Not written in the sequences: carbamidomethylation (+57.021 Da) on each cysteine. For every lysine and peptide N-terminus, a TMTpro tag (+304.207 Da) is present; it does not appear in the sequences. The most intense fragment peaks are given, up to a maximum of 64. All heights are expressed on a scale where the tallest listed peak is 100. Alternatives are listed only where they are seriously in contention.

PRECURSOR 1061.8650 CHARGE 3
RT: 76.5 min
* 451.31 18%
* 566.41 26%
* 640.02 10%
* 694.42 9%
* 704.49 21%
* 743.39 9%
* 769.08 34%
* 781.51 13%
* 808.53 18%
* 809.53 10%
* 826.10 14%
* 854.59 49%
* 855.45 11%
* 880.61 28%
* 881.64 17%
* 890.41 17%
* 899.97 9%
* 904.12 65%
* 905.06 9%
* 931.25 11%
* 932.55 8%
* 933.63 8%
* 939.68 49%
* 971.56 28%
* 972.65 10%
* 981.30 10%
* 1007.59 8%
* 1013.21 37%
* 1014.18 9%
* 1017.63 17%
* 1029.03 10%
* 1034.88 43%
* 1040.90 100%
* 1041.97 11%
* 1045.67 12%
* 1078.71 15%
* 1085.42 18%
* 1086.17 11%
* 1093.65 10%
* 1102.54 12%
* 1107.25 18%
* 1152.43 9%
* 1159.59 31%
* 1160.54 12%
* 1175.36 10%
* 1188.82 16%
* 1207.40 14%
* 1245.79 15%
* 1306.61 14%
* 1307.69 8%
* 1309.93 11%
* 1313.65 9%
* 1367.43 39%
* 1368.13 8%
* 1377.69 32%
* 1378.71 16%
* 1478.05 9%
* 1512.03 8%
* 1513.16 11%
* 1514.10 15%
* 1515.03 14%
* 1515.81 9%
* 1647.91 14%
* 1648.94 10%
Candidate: VTYLVHNFEEGGGVAM[+15.9949]GMYNQDK
Reliability: firm, 98%
Other candidates: n/a
Modifications: oxidation on M16 | Elemental formula: C128[13C]14H217N31[15N]4O43S2 | Precursor mass error: +2.2 ppm | Explained intensity: 62% | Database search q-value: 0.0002 | Taxon: Homo sapiens | Precursor neutral mass: 3182.573 Da | Stretches of unproven order: V1-L4, N7-F8
Fragment assignments:
| m/z | ion |
|---|---|
| 904.12 | b14++ |
| 854.59 | b13++ |
| 939.68 | b15++ |
| 1367.43 | b22++ |
| 1013.21 | b16++ |
| 769.08 | b10++ or y18+++ |
| 1377.69 | y9+ |
| 1159.59 | y7+ |
| 971.56 | y5+ |
| 880.61 | b5+ |
| 566.41 | y2+ |
| 704.49 | b9++ |
| 451.31 | y1+ |
| 808.53 | y4+ |
| 1107.25 | b18++ |
| 881.64 | b5+ iso1 |
| 1017.63 | b6+ |
| 1188.82 | b19++ |
| 1378.71 | y9+ iso1 |
| 1245.79 | b20++ |
| 826.10 | b12++ |
| 1306.61 | y8+ |
| 1647.91 | y13+ |
| 781.51 | b4+ |
| 1102.54 | y6+ |
| 1160.54 | y7+ iso1 |
| 1309.93 | b21++ |
| 640.02 | b8++ |
| 1648.94 | y13+ iso1 |
| 972.65 | y5+ iso1 |
| 809.53 | y4+ iso1 |
| 694.42 | y3+ |
| 1152.43 | y18++ |
| 1307.69 | y8+ iso1 |

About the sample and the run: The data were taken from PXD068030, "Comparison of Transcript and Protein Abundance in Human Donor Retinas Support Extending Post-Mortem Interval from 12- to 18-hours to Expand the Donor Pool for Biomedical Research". The material is from Homo sapiens. Conditions of this sample: material: retina (macular punch inferior to fovea); mixed in multiplex: post-mortem interval 12 h and 18 h, 7 donors; fraction: high pH fraction 29% acetonitrile. The proteins underwent trypsin digestion. Instrument used: Orbitrap Eclipse. Fragmentation used: CID. Fragment masses are of low resolution, good to about 0.5 m/z.